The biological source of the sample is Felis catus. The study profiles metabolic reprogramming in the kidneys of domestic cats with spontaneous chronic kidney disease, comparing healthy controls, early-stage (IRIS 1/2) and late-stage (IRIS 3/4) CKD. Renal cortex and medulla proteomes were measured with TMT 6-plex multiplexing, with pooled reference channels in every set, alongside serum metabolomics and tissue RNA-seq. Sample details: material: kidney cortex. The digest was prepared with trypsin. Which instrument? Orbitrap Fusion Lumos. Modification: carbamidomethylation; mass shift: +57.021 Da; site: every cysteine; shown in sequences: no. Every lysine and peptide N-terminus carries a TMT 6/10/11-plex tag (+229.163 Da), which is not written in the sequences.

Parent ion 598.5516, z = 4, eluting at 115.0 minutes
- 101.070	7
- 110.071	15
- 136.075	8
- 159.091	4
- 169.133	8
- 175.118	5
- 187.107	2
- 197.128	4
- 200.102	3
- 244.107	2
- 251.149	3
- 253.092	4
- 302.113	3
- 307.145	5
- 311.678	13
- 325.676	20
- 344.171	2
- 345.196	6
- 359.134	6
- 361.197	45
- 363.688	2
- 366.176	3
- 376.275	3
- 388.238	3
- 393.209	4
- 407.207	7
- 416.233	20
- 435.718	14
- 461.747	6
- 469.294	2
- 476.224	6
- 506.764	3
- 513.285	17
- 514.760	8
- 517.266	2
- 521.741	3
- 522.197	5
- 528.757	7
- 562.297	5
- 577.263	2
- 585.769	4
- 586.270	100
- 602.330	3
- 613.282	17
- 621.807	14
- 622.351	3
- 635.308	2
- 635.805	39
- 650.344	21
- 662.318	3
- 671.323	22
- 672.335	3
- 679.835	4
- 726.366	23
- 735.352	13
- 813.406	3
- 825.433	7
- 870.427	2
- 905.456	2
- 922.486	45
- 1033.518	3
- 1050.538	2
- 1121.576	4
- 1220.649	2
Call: DAPHYGWDVAQPVLHDWR - 99%
Elemental formula: C108[13C]4H156N29[15N]O29 | Precursor error: +0.6 ppm | Bonds covered: 17 of 17 | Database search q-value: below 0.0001 | Taxon: Felis catus | Stretches of unproven order: none
Peak labels: Imm-Q = 101.070; Imm-H = 110.071; Imm-Y = 136.075; Imm-W = 159.091; internal-PV-CO = 169.133; y1 = 175.118; internal-PV = 197.128; internal-AQ = 200.102; internal-GW = 244.107; internal-LH = 251.149; internal-HD = 253.092; internal-WD = 302.113; y4²⁺ = 307.145; b4²⁺ = 325.676; y2-NH3 = 344.171; b1 = 345.196; internal-GWD = 359.134; y2 = 361.197; y5²⁺ = 363.688; internal-LHD = 366.176; a2 = 388.238; b5²⁺ = 407.207; b2 = 416.233; b6²⁺ = 435.718; y7²⁺ = 461.747; y3 = 476.224; b3 = 513.285; y8-NH3²⁺ = 517.266; internal-YGWD = 522.197; b7²⁺ = 528.757; internal-PVLHD = 562.297; b8-H2O²⁺ = 577.263; b8²⁺ = 586.270; y4 = 613.282; a4 = 622.351; b9²⁺ = 635.805; b4 = 650.344; b10-H2O²⁺ = 662.318; b10²⁺ = 671.323; y5 = 726.366; b11²⁺ = 735.352; b5 = 813.406; y6 = 825.433; b6 = 870.427; y7-NH3 = 905.456; y7 = 922.486; y8-NH3 = 1033.518; y8 = 1050.538; y9 = 1121.576; y10 = 1220.649